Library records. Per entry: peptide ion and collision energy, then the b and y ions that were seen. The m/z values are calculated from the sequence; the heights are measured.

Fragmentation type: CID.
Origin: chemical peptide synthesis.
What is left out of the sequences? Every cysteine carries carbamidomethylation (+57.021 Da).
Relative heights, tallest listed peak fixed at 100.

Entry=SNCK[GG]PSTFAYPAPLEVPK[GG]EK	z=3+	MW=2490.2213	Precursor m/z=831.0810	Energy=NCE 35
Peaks
- 362.113 2.0 b3
- 478.774 2.0 y7++
- 518.293 3.0 y3
- 518.729 1.0 b8++
- 527.301 89.0 y8++
- 554.248 5.0 b9++
- 562.819 2.0 y9++
- 604.251 18.0 b4
- 611.346 100.0 y10++
- 615.346 37.0 y4
- 635.780 13.0 b10++
- 684.306 6.0 b11++
- 692.877 33.0 y11++
- 701.304 4.0 b5
- 714.414 15.0 y5
- 719.825 23.0 b12++
- 728.396 5.0 y12++
- 768.351 6.0 b13++
- 788.336 3.0 b6
- 801.930 6.0 y13++
- 843.457 14.0 y6
- 852.454 2.0 y14++
- 889.383 9.0 b7
- 895.970 1.0 y15++
- 938.949 8.0 b16++
- 944.496 31.0 y16++
- 956.541 4.0 y7
- 1036.452 4.0 b8
- 1053.594 55.0 y8
- 1065.565 4.0 y17++
- 1107.489 12.0 b9
- 1108.544 8.0 b18++
- 1124.631 7.0 y9
- 1145.580 5.0 y18++
- 1221.684 40.0 y10
- 1270.552 36.0 b10
- 1384.747 2.0 y11
- 1438.642 13.0 b12

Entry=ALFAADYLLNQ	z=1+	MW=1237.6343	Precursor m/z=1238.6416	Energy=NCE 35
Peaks
- 403.234 1.0 b4
- 487.287 1.0 y4
- 589.298 4.0 b6
- 650.351 6.0 y5
- 752.361 23.0 b7
- 765.378 3.0 y6
- 836.415 5.0 y7
- 865.445 88.0 b8
- 907.452 16.0 y8
- 978.529 100.0 b9
- 1054.520 5.0 y9
- 1092.572 47.0 b10
- 1167.604 11.0 y10

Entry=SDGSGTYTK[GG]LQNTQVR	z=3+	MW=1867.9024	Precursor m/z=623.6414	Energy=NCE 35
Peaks
- 203.066 7.0 b2
- 260.088 2.0 b3
- 274.187 5.0 y2
- 347.120 5.0 b4
- 373.201 4.0 y6++
- 402.246 6.0 y3
- 404.141 1.0 b5
- 429.743 7.0 y7++
- 503.294 14.0 y4
- 505.189 4.0 b6
- 506.223 3.0 b9++
- 550.812 24.0 y8++
- 562.765 12.0 b10++
- 601.336 23.0 y9++
- 617.337 23.0 y5
- 668.252 3.0 b7
- 682.868 18.0 y10++
- 683.815 13.0 b12++
- 733.392 14.0 y11++
- 734.339 8.0 b13++
- 745.395 25.0 y6
- 761.902 30.0 y12++
- 769.300 3.0 b8
- 798.368 6.0 b14++
- 805.418 8.0 y13++
- 833.929 100.0 y14++
- 847.903 2.0 b15++
- 858.479 5.0 y7
- 891.442 4.0 y15++
- 1011.438 4.0 b9
- 1124.522 3.0 b10

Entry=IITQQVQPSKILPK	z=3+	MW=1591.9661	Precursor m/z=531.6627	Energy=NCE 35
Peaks
- 227.175 9.0 b2
- 244.166 1.0 y2
- 328.223 1.0 b3
- 391.760 5.0 y7++
- 456.282 8.0 b4
- 505.324 4.0 y9++
- 569.353 4.0 y10++
- 584.340 1.0 b5
- 633.382 6.0 y11++
- 675.411 1.0 b12++
- 683.906 100.0 y12++
- 685.461 1.0 y6
- 740.448 11.0 y13++
- 782.513 4.0 y7

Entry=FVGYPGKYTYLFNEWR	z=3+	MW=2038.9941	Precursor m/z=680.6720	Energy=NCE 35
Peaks
- 247.144 9.0 b2
- 304.166 5.0 b3
- 361.198 6.0 y2
- 376.180 3.0 y5++
- 432.722 6.0 y6++
- 467.229 24.0 b4
- 490.241 6.0 y3
- 507.258 2.0 b9++
- 514.253 5.0 y7++
- 564.282 2.0 b5
- 564.777 2.0 y8++
- 588.790 8.0 b10++
- 604.284 17.0 y4
- 621.303 2.0 b6
- 645.332 29.0 b11++
- 646.309 6.0 y9++
- 710.356 5.0 y10++
- 718.866 12.0 b12++
- 738.867 2.0 y11++
- 749.398 1.0 b7
- 751.352 36.0 y5
- 775.888 4.0 b13++
- 787.394 91.0 y12++
- 840.409 10.0 b14++
- 864.436 10.0 y6
- 868.925 4.0 y13++
- 897.436 100.0 y14++
- 912.461 2.0 b8
- 933.448 5.0 b15++
- 946.970 2.0 y15++
- 1013.509 3.0 b9
- 1027.500 4.0 y7
- 1176.572 5.0 b10
- 1289.656 2.0 b11

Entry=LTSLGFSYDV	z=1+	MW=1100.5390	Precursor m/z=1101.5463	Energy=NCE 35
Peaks
- 396.177 1.0 y3
- 472.277 3.0 b5
- 483.209 4.0 y4
- 619.345 26.0 b6
- 630.277 7.0 y5
- 687.298 23.0 y6
- 706.377 11.0 b7
- 800.383 32.0 y7
- 869.440 38.0 b8
- 887.415 45.0 y8
- 984.467 100.0 b9
- 988.462 4.0 y9

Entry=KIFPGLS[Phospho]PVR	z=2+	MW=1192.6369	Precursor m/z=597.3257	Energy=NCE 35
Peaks
- 175.119 5.0 y1
- 242.186 4.0 b2
- 272.168 9.0 b5++
- 354.676 8.0 y6++
- 371.240 57.0 y3
- 389.255 35.0 b3
- 403.202 5.0 y7++
- 412.209 2.0 b7++
- 460.736 2.0 b8++
- 476.736 10.0 y8++
- 486.307 4.0 b4
- 510.270 4.0 b9++
- 533.278 8.0 y9++
- 538.238 28.0 y4
- 543.329 4.0 b5
- 651.323 6.0 y5
- 656.413 9.0 b6
- 708.344 16.0 y6
- 805.397 100.0 y7
- 823.411 4.0 b7
- 920.464 2.0 b8
- 952.465 14.0 y8
- 1019.533 5.0 b9
- 1065.549 9.0 y9

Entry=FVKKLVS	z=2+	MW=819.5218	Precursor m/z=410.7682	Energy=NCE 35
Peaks
- 205.118 6.2 y2
- 247.144 39.1 b2
- 287.700 10.9 y5++
- 308.713 4.7 b5++
- 318.202 12.5 y3
- 337.234 18.8 y6++
- 358.247 93.8 b6++
- 375.239 7.8 b3
- 446.297 9.4 y4
- 503.334 4.7 b4
- 574.392 100.0 y5
- 616.418 9.4 b5
- 673.461 7.8 y6
- 715.487 17.2 b6

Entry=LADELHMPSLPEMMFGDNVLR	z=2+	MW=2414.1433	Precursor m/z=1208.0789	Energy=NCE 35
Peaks
- 501.314 7.0 y4
- 542.282 1.0 b5
- 673.363 2.0 y6
- 679.341 16.0 b6
- 803.392 2.0 y14++
- 810.381 51.0 b7
- 820.431 3.0 y7
- 937.442 9.0 y16++
- 951.472 3.0 y8
- 994.466 6.0 b9
- 1058.505 6.0 y18++
- 1082.512 5.0 y9
- 1107.550 13.0 b10
- 1116.018 2.0 y19++
- 1151.537 1.0 y20++
- 1308.608 30.0 y11
- 1333.646 2.0 b12
- 1421.692 2.0 y12
- 1508.724 3.0 y13
- 1595.727 2.0 b14
- 1605.776 100.0 y14
- 1736.817 14.0 y15
- 1873.876 3.0 y16
- 1914.844 4.0 b17

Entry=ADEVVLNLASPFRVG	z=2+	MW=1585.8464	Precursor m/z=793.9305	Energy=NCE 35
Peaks
- 331.209 3.0 y3
- 415.182 2.0 b4
- 514.251 4.0 b5
- 575.330 43.0 y5
- 627.335 6.0 b6
- 662.362 51.0 y6
- 700.898 1.0 y13++
- 706.880 100.0 b13++
- 733.399 15.0 y7
- 741.378 3.0 b7
- 756.414 45.0 b14++
- 758.412 2.0 y14++
- 846.483 4.0 y8
- 854.462 8.0 b8
- 925.499 33.0 b9
- 960.526 11.0 y9
- 1012.531 24.0 b10
- 1073.610 7.0 y10
- 1172.679 3.0 y11
- 1256.652 4.0 b12
- 1412.753 2.0 b13

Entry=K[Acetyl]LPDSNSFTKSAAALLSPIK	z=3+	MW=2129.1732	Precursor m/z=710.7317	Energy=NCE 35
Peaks
- 284.197 4.0 b2
- 444.282 2.0 y4
- 787.415 2.0 b15++
- 812.524 2.0 y8
- 817.959 2.0 y16++
- 843.957 3.0 b16++
- 887.473 1.0 b17++
- 923.999 100.0 y18++

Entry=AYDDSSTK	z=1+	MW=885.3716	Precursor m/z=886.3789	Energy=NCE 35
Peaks
- 248.160 1.0 y2
- 335.193 25.0 y3
- 350.135 7.0 b3
- 422.225 89.0 y4
- 465.162 15.0 b4
- 537.251 100.0 y5
- 552.194 23.0 b5
- 639.226 10.0 b6
- 652.278 54.0 y6
- 740.273 12.0 b7
- 815.342 13.0 y7

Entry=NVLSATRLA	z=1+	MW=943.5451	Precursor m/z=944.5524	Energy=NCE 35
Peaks
- 327.203 6.0 b3
- 359.240 2.0 y3
- 414.235 2.0 b4
- 460.288 5.0 y4
- 485.272 3.0 b5
- 531.325 2.0 y5
- 586.320 5.0 b6
- 618.357 9.0 y6
- 731.441 5.0 y7
- 742.421 100.0 b7
- 830.509 3.0 y8
- 855.505 46.0 b8

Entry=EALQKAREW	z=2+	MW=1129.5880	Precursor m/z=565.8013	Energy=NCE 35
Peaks
- 201.087 12.0 b2
- 205.097 6.0 y1
- 314.171 10.0 b3
- 334.140 4.0 y2
- 345.190 4.0 y5++
- 399.235 9.0 b7++
- 409.219 10.0 y6++
- 442.230 9.0 b4
- 463.756 80.0 b8++
- 465.761 75.0 y7++
- 490.241 40.0 y3
- 501.280 75.0 y8++
- 561.278 50.0 y4
- 641.362 10.0 b6
- 689.373 100.0 y5
- 797.463 15.0 b7
- 817.432 53.0 y6
- 926.505 8.0 b8
- 930.516 10.0 y7